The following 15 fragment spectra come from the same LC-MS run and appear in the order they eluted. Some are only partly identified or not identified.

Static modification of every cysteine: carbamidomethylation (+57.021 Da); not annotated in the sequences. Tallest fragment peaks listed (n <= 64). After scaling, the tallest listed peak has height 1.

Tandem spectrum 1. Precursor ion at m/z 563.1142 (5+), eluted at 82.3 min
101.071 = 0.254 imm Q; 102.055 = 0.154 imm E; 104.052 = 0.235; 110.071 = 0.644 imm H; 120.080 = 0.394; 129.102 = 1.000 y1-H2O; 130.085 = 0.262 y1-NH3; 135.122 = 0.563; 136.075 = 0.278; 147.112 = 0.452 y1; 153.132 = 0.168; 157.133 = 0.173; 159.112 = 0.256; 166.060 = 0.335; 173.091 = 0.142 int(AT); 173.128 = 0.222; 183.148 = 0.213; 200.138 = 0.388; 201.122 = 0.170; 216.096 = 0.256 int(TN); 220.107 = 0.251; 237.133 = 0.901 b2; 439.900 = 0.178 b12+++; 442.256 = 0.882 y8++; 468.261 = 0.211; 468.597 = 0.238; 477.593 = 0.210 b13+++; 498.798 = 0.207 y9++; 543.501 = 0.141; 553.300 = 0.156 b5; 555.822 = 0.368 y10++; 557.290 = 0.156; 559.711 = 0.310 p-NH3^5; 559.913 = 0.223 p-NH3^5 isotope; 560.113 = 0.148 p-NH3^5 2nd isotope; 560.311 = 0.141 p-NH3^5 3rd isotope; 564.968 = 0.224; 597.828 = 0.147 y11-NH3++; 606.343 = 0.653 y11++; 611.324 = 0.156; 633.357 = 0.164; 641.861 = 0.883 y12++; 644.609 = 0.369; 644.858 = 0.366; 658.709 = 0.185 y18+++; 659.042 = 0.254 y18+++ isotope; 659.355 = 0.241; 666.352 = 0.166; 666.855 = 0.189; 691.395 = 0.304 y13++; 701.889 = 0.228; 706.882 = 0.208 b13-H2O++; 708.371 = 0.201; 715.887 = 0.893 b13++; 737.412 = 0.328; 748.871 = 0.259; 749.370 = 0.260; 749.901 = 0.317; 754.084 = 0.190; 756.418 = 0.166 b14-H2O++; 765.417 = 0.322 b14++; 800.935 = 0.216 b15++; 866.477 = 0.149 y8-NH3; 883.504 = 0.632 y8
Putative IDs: {"VHTSKGDLPREPLVATNLPGRGQLQK": "highly likely"}
Elemental formula: C122H207N39O37

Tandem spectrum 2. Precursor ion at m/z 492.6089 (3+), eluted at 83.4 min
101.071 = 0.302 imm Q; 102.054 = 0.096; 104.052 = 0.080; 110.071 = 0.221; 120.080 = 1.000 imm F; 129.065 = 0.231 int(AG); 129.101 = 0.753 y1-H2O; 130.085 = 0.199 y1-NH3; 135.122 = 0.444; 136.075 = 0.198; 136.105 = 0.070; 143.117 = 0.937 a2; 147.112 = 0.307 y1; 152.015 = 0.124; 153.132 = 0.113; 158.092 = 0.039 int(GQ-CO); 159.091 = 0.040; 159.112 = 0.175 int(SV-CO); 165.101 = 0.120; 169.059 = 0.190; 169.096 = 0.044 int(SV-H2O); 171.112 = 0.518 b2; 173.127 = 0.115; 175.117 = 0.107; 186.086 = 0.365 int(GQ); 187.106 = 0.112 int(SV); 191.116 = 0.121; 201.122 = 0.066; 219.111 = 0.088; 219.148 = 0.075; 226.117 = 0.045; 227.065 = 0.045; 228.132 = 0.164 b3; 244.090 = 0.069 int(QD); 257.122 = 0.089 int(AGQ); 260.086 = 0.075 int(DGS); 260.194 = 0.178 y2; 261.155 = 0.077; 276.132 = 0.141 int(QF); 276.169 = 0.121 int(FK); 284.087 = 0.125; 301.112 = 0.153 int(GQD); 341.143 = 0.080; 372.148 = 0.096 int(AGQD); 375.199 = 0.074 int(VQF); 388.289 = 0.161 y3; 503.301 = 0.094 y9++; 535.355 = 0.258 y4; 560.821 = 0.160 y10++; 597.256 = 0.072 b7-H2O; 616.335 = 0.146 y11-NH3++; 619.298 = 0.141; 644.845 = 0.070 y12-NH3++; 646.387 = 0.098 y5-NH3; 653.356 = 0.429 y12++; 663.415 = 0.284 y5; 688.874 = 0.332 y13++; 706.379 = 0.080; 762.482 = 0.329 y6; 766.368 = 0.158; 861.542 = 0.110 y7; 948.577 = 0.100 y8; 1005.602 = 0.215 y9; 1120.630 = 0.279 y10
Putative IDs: {"VAGQDGSVVQFKIK": "almost certain"}
Elemental formula: C66H110N18O20

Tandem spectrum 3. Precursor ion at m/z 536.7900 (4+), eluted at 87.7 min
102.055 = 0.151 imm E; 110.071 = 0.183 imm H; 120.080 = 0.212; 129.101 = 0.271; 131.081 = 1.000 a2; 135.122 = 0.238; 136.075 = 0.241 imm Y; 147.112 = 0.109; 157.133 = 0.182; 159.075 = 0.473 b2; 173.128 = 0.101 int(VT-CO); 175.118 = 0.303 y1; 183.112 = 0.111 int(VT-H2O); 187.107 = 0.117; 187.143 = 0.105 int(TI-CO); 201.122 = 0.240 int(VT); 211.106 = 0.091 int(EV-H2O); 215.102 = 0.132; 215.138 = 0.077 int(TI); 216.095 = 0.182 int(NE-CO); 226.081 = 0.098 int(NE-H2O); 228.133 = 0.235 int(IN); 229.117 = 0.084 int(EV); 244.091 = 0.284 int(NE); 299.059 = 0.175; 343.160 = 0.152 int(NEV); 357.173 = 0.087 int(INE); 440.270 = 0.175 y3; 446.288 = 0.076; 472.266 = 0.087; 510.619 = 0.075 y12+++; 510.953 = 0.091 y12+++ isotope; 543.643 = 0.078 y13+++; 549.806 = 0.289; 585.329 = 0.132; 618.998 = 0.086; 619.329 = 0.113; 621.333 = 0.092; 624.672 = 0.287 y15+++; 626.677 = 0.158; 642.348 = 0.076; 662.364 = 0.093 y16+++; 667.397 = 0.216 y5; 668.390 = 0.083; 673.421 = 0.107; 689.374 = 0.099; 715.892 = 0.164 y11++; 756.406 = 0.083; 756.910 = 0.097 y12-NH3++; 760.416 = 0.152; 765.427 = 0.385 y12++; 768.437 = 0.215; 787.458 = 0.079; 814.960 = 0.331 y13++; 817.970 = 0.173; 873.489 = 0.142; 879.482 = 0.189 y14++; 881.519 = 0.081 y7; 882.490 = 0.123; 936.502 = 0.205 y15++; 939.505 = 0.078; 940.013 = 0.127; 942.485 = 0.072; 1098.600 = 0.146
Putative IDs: {"SAINEVVTREYTINIHKR isolated at M+1": "more likely than not", "SAIN(+0.98)EVVTREYTINIHKR": "less likely"}
Deamidation and a 13C precursor both add about 1 Da.

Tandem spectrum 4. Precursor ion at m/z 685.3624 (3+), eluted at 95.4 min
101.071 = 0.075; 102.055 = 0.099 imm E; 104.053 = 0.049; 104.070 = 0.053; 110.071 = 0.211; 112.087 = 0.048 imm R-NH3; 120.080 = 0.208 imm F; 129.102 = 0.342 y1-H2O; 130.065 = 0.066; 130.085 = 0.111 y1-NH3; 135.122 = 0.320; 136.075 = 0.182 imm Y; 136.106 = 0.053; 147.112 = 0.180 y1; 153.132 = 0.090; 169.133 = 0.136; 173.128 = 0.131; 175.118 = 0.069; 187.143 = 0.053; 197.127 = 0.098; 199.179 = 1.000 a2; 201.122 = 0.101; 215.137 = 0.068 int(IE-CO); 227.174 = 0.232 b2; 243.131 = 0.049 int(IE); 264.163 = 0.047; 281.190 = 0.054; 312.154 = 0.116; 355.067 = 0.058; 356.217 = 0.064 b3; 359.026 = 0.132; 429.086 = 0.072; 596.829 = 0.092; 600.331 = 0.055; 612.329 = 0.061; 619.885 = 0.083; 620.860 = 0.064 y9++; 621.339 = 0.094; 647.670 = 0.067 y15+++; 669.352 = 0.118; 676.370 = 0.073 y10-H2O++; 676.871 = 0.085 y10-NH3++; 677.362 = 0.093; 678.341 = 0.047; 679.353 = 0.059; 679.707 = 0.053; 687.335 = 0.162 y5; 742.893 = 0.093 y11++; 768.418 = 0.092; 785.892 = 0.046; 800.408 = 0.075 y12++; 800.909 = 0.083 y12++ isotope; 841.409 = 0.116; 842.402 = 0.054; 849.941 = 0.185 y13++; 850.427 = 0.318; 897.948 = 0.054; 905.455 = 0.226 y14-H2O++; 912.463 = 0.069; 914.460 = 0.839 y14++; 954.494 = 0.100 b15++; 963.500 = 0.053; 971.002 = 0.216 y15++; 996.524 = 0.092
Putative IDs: {"LIEVDDERKLRTFYEK": "almost certain"}
Elemental formula: C92H148N24O29

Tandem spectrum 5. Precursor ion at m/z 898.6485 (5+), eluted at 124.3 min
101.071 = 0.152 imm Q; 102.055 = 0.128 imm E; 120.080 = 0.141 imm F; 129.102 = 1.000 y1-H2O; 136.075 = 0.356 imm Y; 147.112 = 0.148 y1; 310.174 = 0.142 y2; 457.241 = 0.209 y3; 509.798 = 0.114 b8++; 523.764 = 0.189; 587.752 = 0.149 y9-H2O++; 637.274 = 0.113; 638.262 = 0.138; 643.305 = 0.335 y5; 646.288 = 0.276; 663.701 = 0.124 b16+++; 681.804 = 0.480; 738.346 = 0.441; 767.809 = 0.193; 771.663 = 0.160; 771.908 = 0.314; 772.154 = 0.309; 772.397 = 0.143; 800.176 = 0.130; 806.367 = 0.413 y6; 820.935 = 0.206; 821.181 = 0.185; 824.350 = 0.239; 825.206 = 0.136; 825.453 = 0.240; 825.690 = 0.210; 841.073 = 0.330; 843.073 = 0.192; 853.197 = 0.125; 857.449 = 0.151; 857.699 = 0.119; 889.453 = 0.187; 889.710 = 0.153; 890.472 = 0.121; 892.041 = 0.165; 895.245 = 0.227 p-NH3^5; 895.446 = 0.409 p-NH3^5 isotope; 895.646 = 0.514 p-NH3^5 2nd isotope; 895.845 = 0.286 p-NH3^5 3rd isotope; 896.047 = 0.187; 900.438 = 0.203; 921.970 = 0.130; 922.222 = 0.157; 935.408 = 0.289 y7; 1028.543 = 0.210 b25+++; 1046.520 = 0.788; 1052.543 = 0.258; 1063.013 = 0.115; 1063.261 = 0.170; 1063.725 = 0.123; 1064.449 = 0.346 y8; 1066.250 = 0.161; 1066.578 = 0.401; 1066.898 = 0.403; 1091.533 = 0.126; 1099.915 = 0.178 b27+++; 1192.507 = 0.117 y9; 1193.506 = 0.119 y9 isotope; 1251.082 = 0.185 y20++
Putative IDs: {"KIKEKYIDQEELNKTKPIWTRNPDDITQEEYGEFYK": "highly likely"}
Elemental formula: C203H310N50O65

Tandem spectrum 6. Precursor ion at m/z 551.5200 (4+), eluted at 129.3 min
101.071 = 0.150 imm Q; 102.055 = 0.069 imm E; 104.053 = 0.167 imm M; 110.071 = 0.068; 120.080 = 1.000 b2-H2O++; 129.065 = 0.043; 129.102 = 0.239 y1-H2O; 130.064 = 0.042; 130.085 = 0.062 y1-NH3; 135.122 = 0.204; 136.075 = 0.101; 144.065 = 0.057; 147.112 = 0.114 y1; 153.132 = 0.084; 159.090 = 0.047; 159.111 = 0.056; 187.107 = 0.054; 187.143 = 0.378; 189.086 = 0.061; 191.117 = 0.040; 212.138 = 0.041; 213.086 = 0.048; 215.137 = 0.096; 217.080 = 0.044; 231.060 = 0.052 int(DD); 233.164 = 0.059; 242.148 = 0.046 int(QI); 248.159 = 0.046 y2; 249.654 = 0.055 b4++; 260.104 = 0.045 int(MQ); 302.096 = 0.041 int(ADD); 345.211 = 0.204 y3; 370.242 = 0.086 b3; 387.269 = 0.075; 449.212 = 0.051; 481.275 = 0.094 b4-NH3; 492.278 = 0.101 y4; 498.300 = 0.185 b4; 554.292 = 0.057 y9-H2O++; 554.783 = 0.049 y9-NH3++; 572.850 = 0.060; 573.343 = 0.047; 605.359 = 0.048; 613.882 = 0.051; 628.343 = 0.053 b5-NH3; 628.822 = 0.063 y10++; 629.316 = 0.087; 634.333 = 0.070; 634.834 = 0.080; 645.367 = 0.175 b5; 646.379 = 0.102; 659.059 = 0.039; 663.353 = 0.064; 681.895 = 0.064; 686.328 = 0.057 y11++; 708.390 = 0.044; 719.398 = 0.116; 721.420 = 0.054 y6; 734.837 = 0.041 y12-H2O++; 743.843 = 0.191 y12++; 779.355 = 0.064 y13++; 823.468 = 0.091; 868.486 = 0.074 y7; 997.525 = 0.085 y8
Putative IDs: {"KQIQFADDMQEFTKFPTK isolated at M+1": "highly likely"}
Elemental formula: C100H152N24O30S

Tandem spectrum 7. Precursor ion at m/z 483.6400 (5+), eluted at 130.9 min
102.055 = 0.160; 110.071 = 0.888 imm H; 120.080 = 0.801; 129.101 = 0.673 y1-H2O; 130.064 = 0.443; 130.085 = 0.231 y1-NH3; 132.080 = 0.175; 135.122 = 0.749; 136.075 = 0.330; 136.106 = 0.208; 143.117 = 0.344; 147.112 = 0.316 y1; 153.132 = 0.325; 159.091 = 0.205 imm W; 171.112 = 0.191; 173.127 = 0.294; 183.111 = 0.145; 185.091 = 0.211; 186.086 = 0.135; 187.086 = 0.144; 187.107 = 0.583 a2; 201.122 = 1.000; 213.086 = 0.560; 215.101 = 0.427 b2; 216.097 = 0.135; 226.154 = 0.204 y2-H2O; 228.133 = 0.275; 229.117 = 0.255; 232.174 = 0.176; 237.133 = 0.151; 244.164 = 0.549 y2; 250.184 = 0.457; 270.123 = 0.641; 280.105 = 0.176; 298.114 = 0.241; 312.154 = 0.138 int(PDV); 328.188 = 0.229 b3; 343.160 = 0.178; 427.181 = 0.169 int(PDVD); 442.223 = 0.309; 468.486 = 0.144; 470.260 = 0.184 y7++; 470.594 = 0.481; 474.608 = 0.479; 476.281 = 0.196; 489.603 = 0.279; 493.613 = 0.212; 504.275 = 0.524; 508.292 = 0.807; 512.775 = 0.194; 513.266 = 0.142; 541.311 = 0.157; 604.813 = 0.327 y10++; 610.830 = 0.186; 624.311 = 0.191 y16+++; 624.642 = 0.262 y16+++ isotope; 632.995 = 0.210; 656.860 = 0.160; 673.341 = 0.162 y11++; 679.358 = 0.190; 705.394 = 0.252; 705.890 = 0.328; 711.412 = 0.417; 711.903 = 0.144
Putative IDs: {"VDIN(+0.98)TPDVDVHGPDWHLKMPK": "about even", "VDINTPDVDVHGPDWHLKMPK isolated at M+1": "less likely"}
Deamidation and a 13C precursor both add about 1 Da.

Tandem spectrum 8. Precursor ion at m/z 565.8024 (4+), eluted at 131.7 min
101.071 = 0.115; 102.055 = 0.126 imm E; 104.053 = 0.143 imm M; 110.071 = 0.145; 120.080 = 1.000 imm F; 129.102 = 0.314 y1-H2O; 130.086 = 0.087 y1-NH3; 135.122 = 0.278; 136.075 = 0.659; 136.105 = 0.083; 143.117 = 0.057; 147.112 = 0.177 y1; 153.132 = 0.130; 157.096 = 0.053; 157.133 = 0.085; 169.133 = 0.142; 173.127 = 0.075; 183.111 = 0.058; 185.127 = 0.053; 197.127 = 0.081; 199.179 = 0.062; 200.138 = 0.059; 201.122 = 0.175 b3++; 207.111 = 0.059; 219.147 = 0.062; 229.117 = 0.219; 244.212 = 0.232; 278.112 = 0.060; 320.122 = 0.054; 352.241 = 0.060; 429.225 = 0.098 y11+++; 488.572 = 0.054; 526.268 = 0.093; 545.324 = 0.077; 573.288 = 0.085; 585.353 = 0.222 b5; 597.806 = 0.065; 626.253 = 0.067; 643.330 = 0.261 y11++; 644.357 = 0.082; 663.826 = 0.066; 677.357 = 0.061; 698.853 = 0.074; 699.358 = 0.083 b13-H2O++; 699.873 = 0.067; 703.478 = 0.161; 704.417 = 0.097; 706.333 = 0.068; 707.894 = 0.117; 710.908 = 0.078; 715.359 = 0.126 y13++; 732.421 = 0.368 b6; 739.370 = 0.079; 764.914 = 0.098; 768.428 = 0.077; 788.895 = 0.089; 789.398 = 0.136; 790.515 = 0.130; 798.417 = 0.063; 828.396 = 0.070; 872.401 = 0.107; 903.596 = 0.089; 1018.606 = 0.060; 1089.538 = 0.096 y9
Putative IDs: {"MRIIAFVGSPVEDNEKDLVK": "highly likely"}
Elemental formula: C100H166N26O31S

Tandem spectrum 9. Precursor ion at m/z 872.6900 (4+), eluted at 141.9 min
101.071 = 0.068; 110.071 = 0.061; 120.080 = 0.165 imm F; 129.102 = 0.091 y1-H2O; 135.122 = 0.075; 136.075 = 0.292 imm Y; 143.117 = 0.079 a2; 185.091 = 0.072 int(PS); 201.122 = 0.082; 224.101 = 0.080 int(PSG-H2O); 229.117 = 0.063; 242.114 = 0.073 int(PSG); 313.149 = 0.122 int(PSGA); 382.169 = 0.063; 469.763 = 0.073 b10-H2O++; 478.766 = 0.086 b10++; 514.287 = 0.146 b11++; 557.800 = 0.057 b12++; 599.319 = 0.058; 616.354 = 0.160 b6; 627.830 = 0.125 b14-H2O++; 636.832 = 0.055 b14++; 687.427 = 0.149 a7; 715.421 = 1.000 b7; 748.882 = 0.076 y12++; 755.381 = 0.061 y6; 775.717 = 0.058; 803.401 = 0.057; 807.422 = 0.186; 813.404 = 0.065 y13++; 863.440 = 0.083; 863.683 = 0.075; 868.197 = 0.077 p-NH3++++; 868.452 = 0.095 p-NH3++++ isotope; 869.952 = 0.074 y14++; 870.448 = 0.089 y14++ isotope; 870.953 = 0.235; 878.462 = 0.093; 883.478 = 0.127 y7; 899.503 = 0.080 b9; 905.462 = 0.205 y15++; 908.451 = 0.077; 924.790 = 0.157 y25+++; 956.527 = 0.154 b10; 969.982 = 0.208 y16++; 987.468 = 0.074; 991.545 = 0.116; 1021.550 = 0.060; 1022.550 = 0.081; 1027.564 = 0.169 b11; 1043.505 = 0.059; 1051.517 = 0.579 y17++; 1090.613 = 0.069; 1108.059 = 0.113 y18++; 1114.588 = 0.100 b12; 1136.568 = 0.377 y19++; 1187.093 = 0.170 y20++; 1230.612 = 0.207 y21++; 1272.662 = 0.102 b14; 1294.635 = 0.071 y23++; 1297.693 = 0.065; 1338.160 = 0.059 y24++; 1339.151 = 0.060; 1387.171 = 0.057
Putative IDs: {"GLFRAAVPSGASTGIYEALELRDNDKTRYMGK isolated at M+1": "highly likely"}
Elemental formula: C152H244N44O48S

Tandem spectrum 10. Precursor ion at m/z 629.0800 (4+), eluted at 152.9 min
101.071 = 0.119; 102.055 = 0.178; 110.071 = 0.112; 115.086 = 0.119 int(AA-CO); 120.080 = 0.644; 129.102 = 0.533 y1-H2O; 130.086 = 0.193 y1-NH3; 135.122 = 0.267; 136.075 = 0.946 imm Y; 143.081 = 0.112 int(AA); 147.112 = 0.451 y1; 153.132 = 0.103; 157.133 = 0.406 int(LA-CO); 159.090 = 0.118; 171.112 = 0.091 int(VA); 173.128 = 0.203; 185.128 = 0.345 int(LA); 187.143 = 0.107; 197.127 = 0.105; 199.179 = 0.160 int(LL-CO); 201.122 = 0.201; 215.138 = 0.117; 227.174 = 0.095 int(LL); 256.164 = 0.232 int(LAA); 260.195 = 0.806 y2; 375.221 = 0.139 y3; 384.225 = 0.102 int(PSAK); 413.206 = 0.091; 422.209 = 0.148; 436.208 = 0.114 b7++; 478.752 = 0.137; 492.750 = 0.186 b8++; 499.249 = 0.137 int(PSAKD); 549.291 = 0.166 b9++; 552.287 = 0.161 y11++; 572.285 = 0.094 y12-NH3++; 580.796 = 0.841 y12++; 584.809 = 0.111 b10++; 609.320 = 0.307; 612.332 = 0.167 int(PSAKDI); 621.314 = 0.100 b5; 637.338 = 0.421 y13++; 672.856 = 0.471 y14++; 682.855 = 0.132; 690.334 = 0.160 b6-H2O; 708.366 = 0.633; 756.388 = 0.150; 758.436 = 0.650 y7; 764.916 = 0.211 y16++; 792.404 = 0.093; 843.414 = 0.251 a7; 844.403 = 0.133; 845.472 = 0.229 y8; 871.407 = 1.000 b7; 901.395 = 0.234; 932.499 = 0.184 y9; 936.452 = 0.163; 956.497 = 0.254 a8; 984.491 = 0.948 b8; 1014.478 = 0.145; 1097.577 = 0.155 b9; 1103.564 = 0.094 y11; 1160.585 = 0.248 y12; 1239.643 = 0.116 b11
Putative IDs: {"MRYVASYLLAALGGNSSPSAKDIK isolated at M+1": "highly likely"}
Elemental formula: C111H182N30O34S

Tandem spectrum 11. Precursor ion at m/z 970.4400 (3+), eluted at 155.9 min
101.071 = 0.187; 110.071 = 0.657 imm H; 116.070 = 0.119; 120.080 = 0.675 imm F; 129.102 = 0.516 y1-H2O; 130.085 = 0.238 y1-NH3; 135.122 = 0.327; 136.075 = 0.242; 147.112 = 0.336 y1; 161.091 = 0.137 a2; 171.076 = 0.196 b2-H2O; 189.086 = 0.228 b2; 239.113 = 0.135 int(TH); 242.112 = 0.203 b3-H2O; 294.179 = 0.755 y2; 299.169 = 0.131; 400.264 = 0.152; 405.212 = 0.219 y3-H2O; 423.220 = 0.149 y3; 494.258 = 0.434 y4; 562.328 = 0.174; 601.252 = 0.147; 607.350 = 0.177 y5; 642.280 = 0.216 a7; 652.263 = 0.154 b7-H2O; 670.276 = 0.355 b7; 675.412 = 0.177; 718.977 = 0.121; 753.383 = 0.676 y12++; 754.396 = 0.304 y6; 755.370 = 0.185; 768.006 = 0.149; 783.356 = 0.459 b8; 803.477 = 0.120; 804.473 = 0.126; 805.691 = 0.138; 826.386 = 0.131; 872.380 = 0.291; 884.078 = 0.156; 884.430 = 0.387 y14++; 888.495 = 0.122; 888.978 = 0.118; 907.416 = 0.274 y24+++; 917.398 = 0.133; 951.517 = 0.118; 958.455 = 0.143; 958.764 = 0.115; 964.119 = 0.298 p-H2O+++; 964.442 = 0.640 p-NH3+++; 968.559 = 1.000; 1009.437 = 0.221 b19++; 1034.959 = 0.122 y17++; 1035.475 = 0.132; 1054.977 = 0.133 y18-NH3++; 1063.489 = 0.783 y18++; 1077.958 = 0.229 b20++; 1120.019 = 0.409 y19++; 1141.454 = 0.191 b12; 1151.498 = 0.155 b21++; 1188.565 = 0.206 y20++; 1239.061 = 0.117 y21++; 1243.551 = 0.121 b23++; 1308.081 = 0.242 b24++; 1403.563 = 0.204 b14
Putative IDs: {"STAGDTHLGGEDFDNRMVNHFIAEFK isolated at M+1": "highly likely"}
Elemental formula: C126H186N36O42S

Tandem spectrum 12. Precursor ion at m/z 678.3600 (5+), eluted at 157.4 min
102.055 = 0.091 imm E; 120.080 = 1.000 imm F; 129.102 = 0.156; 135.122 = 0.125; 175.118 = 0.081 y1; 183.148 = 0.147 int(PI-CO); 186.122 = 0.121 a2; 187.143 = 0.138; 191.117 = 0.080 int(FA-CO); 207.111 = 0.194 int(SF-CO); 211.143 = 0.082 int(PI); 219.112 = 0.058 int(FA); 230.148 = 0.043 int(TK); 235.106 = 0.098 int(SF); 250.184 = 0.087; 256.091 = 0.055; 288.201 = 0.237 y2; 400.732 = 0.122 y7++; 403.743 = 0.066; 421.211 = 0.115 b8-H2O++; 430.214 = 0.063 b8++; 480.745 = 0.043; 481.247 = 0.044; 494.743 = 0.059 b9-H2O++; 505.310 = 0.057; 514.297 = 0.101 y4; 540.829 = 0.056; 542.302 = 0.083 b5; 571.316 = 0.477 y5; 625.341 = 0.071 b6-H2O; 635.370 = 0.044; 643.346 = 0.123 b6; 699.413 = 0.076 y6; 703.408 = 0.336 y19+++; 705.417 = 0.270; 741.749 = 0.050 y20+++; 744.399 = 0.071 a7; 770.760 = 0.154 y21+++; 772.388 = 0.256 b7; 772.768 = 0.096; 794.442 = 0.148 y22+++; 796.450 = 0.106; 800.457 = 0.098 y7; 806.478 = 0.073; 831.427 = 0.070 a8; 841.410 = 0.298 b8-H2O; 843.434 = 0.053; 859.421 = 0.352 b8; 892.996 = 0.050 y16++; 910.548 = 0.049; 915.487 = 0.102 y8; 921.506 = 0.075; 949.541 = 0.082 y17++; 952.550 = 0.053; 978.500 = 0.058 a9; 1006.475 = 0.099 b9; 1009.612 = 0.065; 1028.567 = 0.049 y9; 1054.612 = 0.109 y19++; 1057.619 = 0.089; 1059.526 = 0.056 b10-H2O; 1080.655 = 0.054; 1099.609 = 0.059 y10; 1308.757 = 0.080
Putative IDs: {"NVRTATESFASDPILYRPVAVALDTKGPEIR isolated at M+1": "highly likely"}
Elemental formula: C150H244N42O47

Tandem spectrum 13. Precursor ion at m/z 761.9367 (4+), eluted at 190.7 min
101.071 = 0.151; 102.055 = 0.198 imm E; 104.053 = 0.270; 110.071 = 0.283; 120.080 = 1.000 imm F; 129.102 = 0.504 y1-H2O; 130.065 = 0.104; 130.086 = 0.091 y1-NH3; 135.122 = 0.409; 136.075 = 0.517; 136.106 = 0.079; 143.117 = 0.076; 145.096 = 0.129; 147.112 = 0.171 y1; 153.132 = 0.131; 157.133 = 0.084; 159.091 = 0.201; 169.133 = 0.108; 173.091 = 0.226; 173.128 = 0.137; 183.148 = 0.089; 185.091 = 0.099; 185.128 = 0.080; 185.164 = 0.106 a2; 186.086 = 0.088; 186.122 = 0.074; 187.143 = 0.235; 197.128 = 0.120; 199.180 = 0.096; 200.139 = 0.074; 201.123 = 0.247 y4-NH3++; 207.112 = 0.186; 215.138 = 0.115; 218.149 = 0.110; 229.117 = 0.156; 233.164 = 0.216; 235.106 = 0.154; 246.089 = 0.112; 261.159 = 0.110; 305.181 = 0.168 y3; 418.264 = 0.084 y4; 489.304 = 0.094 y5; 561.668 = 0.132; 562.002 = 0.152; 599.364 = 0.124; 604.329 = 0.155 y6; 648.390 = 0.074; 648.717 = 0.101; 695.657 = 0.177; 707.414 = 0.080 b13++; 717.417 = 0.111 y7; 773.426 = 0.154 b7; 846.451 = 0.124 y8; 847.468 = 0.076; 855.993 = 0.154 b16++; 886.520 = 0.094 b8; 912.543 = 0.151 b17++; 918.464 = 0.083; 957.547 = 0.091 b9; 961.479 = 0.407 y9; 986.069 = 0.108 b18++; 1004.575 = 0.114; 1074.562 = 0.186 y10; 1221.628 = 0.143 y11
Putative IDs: {"LVRDAFALAKEKAPSIIFIDELDAIGTK": "highly likely"}
Elemental formula: C140H230N34O41

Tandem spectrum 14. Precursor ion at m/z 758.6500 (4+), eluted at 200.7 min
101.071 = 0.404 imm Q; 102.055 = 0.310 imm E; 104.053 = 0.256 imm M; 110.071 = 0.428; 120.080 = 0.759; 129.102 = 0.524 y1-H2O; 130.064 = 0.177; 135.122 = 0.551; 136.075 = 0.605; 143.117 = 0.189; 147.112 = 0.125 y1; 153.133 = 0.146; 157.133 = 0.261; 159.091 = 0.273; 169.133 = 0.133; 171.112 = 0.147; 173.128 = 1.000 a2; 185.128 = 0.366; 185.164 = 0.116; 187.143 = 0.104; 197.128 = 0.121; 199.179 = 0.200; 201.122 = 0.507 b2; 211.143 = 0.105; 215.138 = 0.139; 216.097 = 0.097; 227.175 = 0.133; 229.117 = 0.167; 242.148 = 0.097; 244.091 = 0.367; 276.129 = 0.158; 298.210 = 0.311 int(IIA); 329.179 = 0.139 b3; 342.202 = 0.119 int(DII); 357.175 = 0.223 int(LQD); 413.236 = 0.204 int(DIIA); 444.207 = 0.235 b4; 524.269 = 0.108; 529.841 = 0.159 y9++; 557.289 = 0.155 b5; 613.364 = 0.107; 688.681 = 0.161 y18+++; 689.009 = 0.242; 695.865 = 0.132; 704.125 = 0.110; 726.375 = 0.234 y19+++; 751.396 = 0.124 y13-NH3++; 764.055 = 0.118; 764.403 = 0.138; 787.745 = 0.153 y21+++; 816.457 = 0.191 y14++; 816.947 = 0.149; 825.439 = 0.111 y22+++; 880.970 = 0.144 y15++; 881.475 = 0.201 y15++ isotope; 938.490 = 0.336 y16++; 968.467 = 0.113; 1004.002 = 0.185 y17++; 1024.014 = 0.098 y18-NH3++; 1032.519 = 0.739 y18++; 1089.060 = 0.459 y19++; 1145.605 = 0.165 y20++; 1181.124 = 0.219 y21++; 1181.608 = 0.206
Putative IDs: {"SLQDIIAILGMDELSEEDKLTVSRARK isolated at M+1": "highly likely"}
Elemental formula: C129H224N36O45S

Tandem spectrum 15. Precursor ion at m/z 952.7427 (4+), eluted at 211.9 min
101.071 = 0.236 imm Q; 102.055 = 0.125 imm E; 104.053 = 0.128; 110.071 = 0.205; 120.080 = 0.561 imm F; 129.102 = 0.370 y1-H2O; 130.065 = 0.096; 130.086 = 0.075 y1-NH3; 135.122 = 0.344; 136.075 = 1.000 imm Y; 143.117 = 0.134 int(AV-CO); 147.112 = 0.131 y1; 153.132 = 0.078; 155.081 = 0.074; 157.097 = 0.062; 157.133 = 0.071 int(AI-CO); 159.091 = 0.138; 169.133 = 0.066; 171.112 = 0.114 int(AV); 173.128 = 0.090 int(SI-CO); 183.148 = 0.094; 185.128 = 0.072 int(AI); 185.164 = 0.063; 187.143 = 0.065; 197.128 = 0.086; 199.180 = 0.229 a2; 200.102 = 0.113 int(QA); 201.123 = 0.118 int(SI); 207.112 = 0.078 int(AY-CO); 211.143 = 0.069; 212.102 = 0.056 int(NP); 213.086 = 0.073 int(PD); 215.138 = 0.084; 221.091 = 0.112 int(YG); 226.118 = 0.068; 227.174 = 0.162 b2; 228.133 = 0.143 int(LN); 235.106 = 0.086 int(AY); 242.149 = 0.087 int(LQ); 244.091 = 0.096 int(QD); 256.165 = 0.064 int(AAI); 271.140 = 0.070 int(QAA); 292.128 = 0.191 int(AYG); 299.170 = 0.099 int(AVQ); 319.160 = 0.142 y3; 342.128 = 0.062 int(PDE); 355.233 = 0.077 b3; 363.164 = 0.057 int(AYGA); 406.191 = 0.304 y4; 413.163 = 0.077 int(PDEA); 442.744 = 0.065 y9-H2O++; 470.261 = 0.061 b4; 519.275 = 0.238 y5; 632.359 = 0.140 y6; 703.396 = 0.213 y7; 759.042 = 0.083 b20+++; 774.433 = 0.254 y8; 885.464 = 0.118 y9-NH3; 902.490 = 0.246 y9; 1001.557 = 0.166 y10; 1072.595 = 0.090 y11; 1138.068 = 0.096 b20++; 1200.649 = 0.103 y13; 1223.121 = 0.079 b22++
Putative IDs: {"LLQDFFN(+0.98)GKELNKSINPDEAVAYGAAVQAAILSGDK": "about even", "LLQDFFNGKELNKSIN(+0.98)PDEAVAYGAAVQAAILSGDK": "less likely", "LLQDFFNGKELN(+0.98)KSINPDEAVAYGAAVQAAILSGDK": "less likely", "LLQDFFNGKELNKSINPDEAVAYGAAVQAAILSGDK isolated at M+1": "less likely"}

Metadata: Species sampled: Homo sapiens. Protease for the digest: trypsin. Frag. method: HCD.